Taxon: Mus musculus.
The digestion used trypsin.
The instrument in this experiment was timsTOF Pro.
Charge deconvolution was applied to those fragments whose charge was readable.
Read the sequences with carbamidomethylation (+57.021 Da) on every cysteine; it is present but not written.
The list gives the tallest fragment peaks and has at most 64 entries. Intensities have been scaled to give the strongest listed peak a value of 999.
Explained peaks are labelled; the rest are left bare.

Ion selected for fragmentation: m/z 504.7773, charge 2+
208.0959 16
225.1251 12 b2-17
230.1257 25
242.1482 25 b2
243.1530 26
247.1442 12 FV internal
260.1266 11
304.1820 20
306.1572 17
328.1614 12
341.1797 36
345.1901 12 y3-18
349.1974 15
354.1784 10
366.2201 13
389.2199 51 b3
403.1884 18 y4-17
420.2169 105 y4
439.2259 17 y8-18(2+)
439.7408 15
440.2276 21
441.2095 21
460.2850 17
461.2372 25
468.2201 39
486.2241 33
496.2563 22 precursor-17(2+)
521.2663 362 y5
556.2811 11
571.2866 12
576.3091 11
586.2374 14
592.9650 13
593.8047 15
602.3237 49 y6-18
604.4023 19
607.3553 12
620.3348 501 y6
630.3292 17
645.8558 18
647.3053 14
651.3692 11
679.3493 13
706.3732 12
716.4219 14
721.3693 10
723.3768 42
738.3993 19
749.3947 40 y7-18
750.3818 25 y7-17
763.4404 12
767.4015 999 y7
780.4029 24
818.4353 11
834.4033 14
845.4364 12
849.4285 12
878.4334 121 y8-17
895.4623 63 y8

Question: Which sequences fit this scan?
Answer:
* LQFVTGTSR, firm